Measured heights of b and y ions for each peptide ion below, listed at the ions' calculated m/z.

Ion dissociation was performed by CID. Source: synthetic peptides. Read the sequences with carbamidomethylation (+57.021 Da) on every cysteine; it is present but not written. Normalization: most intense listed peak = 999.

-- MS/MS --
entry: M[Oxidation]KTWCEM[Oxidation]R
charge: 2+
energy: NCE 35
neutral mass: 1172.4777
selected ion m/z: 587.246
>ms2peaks
175.119 : 127 [y1]
276.138 : 466 [b2]
322.154 : 184 [y2]
377.185 : 185 [b3]
399.157 : 35 [y5++]
449.681 : 93 [y6++]
451.197 : 89 [y3]
500.190 : 221 [b7++]
563.265 : 361 [b4]
611.228 : 379 [y4]
723.295 : 112 [b5]
797.307 : 656 [y5]
852.338 : 280 [b6]
898.355 : 999 [y6]
999.373 : 118 [b7]
1026.450 : 151 [y7]

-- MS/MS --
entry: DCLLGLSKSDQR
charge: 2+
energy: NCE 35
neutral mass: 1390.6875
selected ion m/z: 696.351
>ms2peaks
276.065 : 85 [b2]
303.178 : 724 [y2]
360.685 : 2 [y6++]
389.149 : 127 [b3]
417.227 : 3 [y7++]
418.204 : 20 [y3]
444.236 : 14 [b8++]
445.738 : 33 [y8++]
502.233 : 58 [b4]
502.280 : 58 [y9++]
505.237 : 116 [y4]
545.266 : 10 [b10++]
558.822 : 132 [y10++]
559.254 : 132 [b5]
609.295 : 21 [b11++]
633.331 : 109 [y5]
638.838 : 416 [y11++]
672.339 : 102 [b6]
720.363 : 295 [y6]
759.371 : 57 [b7]
833.448 : 70 [y7]
887.466 : 19 [b8]
890.469 : 442 [y8]
974.498 : 67 [b9]
1003.553 : 178 [y9]
1089.525 : 999 [b10]
1116.637 : 34 [y10]
1217.583 : 13 [b11]

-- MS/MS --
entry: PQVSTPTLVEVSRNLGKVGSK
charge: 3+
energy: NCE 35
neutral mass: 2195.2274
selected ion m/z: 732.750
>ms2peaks
226.119 : 58 [b2]
234.145 : 2 [y2]
288.179 : 2 [y6++]
291.166 : 8 [y3]
325.187 : 44 [b3]
390.235 : 18 [y4]
412.219 : 8 [b4]
513.267 : 12 [b5]
518.330 : 8 [y5]
523.309 : 9 [y10++]
572.844 : 11 [y11++]
575.351 : 14 [y6]
610.320 : 9 [b6]
637.365 : 21 [y12++]
686.899 : 17 [y13++]
688.435 : 37 [y7]
697.886 : 28 [b13++]
743.441 : 6 [y14++]
793.965 : 16 [y15++]
802.478 : 16 [y8]
811.449 : 39 [b15++]
824.451 : 16 [b8]
842.491 : 263 [y16++]
893.015 : 69 [y17++]
904.007 : 25 [b17++]
923.520 : 15 [b9]
936.531 : 621 [y18++]
953.541 : 27 [b18++]
958.579 : 13 [y9]
982.052 : 10 [b19++]
986.065 : 999 [y19++]
1025.568 : 26 [b20++]
1045.611 : 12 [y10]
1050.095 : 89 [y20++]
1052.562 : 8 [b10]
1144.680 : 5 [y11]
1151.631 : 2 [b11]
1238.663 : 3 [b12]
1273.722 : 5 [y12]
1372.791 : 2 [y13]
1683.975 : 1 [y16]

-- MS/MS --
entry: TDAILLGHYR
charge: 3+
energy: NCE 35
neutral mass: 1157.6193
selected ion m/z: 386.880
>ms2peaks
175.119 : 18 [y1]
217.082 : 238 [b2]
238.124 : 17 [y3++]
266.635 : 24 [y4++]
288.119 : 71 [b3]
323.177 : 54 [y5++]
338.182 : 23 [y2]
379.719 : 380 [y6++]
401.203 : 20 [b4]
411.229 : 42 [b8++]
436.261 : 218 [y7++]
471.780 : 999 [y8++]
475.241 : 120 [y3]
514.287 : 33 [b5]
529.293 : 222 [y9++]
532.263 : 73 [y4]
627.371 : 16 [b6]
645.347 : 45 [y5]
684.393 : 5 [b7]
758.431 : 24 [y6]
871.515 : 1 [y7]

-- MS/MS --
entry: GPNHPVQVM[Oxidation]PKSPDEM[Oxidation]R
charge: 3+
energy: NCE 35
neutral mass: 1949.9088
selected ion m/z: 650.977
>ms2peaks
226.102 : 44 [y3++]
252.122 : 27 [b5++]
269.124 : 11 [b3]
283.616 : 7 [y4++]
301.656 : 11 [b6++]
322.154 : 107 [y2]
332.142 : 10 [y5++]
365.685 : 7 [b7++]
375.658 : 15 [y6++]
406.183 : 165 [b4]
415.219 : 38 [b8++]
439.705 : 32 [y7++]
451.197 : 144 [y3]
488.232 : 93 [y8++]
488.737 : 73 [b9++]
503.236 : 27 [b5]
537.263 : 49 [b10++]
561.750 : 277 [y9++]
566.224 : 38 [y4]
601.311 : 76 [b11++]
602.305 : 133 [b6]
611.284 : 104 [y10++]
644.827 : 46 [b12++]
663.277 : 105 [y5]
675.313 : 18 [y11++]
693.353 : 24 [b13++]
724.847 : 72 [y12++]
730.363 : 44 [b7]
750.309 : 280 [y6]
750.867 : 280 [b14++]
773.374 : 999 [y13++]
815.388 : 232 [b15++]
829.432 : 77 [b8]
841.903 : 126 [y14++]
878.404 : 19 [y7]
898.925 : 49 [y15++]
947.451 : 4 [y16++]
975.456 : 134 [y8]
976.467 : 217 [b9]
1073.520 : 1 [b10]
1122.492 : 13 [y9]
1201.615 : 6 [b11]
1221.560 : 3 [y10]
1288.647 : 1 [b12]
1448.687 : 7 [y12]
1629.769 : 1 [b15]

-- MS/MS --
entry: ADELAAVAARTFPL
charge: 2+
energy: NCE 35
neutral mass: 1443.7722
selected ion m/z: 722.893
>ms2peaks
229.155 : 294 [y2]
316.114 : 3 [b3]
376.223 : 63 [y3]
388.227 : 1 [y7++]
429.198 : 9 [b4]
473.279 : 2 [y9++]
477.271 : 25 [y4]
484.762 : 17 [b10++]
500.235 : 21 [b5]
535.285 : 46 [b11++]
565.340 : 3 [y11++]
571.272 : 38 [b6]
608.820 : 44 [b12++]
629.861 : 3 [y12++]
633.372 : 99 [y5]
657.346 : 59 [b13++]
670.341 : 89 [b7]
687.375 : 5 [y13++]
704.409 : 122 [y6]
741.378 : 71 [b8]
775.446 : 131 [y7]
812.415 : 81 [b9]
874.515 : 53 [y8]
945.552 : 40 [y9]
968.516 : 124 [b10]
1016.589 : 17 [y10]
1069.564 : 157 [b11]
1129.673 : 3 [y11]
1216.632 : 999 [b12]
1313.685 : 1 [b13]

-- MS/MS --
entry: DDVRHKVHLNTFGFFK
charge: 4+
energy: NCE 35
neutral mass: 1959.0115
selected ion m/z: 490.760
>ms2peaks
147.113 : 36 [y1]
208.435 : 3 [b5+++]
221.128 : 56 [y3++]
231.061 : 67 [b2]
243.619 : 10 [b4++]
249.639 : 37 [y4++]
251.133 : 31 [b6+++]
284.156 : 16 [b7+++]
294.181 : 165 [y2]
312.148 : 58 [b5++]
323.173 : 115 [y5++]
329.842 : 30 [b8+++]
330.130 : 30 [b3]
367.537 : 287 [b9+++]
373.697 : 73 [y6++]
376.196 : 61 [b6++]
425.730 : 45 [b7++]
430.719 : 100 [y7++]
439.234 : 396 [b11+++]
441.250 : 174 [y3]
446.584 : 111 [y11+++]
486.231 : 1 [b4]
498.271 : 999 [y4]
507.264 : 76 [b13+++]
544.304 : 97 [y13+++]
550.802 : 216 [b9++]
555.790 : 35 [y9++]
556.286 : 104 [b14+++]
605.309 : 215 [b15+++]
605.324 : 215 [y10++]
615.669 : 93 [y15+++]
623.290 : 135 [b5]
645.340 : 358 [y5]
658.347 : 700 [b11++]
669.372 : 44 [y11++]
731.881 : 66 [b12++]
746.387 : 244 [y6]
751.385 : 110 [b6]
760.392 : 145 [b13++]
833.926 : 243 [b14++]
850.453 : 13 [b7]
860.430 : 63 [y7]
865.486 : 3 [y14++]
907.460 : 1 [b15++]
973.514 : 10 [y8]
987.512 : 1 [b8]

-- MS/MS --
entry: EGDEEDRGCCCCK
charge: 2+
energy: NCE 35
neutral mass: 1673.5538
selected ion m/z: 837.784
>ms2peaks
302.098 : 57 [b3]
307.143 : 112 [y2]
467.174 : 282 [y3]
500.683 : 320 [y7++]
558.196 : 100 [y8++]
622.717 : 143 [y9++]
627.205 : 243 [y4]
675.210 : 193 [b6]
687.239 : 999 [y10++]
744.752 : 334 [y11++]
764.731 : 44 [b12++]
787.235 : 159 [y5]
831.312 : 90 [b7]
844.257 : 48 [y6]
888.333 : 31 [b8]
1000.358 : 952 [y7]
1048.364 : 190 [b9]
1115.385 : 101 [y8]
1208.394 : 41 [b10]
1368.425 : 116 [b11]
1528.456 : 59 [b12]

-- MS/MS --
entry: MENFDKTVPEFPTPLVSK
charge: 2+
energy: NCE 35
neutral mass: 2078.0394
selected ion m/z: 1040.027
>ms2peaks
333.213 : 11 [y3]
375.133 : 38 [b3]
446.297 : 11 [y4]
509.284 : 21 [y9++]
522.202 : 32 [b4]
531.750 : 18 [b9++]
543.350 : 95 [y5]
596.271 : 27 [b10++]
607.345 : 26 [y11++]
637.229 : 73 [b5]
644.398 : 12 [y6]
669.805 : 24 [b11++]
718.332 : 25 [b12++]
721.916 : 33 [y13++]
741.451 : 132 [y7]
765.324 : 52 [b6]
779.430 : 26 [y14++]
817.382 : 15 [b14++]
866.371 : 115 [b7]
888.519 : 114 [y8]
909.985 : 111 [y16++]
923.458 : 36 [b16++]
965.440 : 496 [b8]
966.974 : 206 [b17++]
974.507 : 42 [y17++]
1017.562 : 175 [y9]
1062.492 : 10 [b9]
1114.614 : 999 [y10]
1191.535 : 54 [b10]
1213.683 : 120 [y11]
1314.730 : 154 [y12]
1338.604 : 77 [b11]
1435.656 : 2 [b12]
1442.825 : 85 [y13]
1536.704 : 58 [b13]
1557.852 : 41 [y14]
1746.841 : 13 [b15]
1818.964 : 29 [y16]
1845.909 : 24 [b16]
1932.941 : 4 [b17]

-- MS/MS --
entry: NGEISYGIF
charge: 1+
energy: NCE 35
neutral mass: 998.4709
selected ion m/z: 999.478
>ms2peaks
301.114 : 17 [b3]
336.192 : 8 [y3]
414.198 : 72 [b4]
499.255 : 64 [y4]
501.230 : 42 [b5]
586.287 : 122 [y5]
664.294 : 130 [b6]
699.371 : 86 [y6]
721.315 : 170 [b7]
828.414 : 11 [y7]
834.399 : 999 [b8]
885.435 : 12 [y8]

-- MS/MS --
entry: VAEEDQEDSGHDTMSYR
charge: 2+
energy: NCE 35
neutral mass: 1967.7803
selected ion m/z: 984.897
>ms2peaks
300.155 : 11 [b3]
338.182 : 57 [y2]
425.214 : 170 [y3]
429.198 : 19 [b4]
483.709 : 12 [y8++]
527.225 : 38 [y9++]
544.225 : 89 [b5]
556.255 : 179 [y4]
584.738 : 7 [y10++]
599.236 : 14 [b11++]
649.259 : 15 [y11++]
656.750 : 14 [b12++]
657.302 : 563 [y5]
672.284 : 47 [b6]
707.274 : 5 [b13++]
713.289 : 134 [y12++]
770.802 : 260 [y13++]
772.329 : 474 [y6]
801.326 : 82 [b7]
816.310 : 3 [b15++]
835.323 : 306 [y14++]
897.842 : 16 [b16++]
899.845 : 376 [y15++]
909.388 : 279 [y7]
916.353 : 284 [b8]
935.363 : 181 [y16++]
966.410 : 563 [y8]
1003.385 : 29 [b9]
1053.442 : 999 [y9]
1060.406 : 25 [b10]
1168.469 : 584 [y10]
1197.465 : 241 [b11]
1297.511 : 326 [y11]
1312.492 : 361 [b12]
1413.540 : 124 [b13]
1425.570 : 216 [y12]
1540.597 : 115 [y13]
1544.581 : 178 [b14]
1631.613 : 40 [b15]
1669.640 : 29 [y14]
1794.676 : 59 [b16]
1798.682 : 14 [y15]
1869.719 : 2 [y16]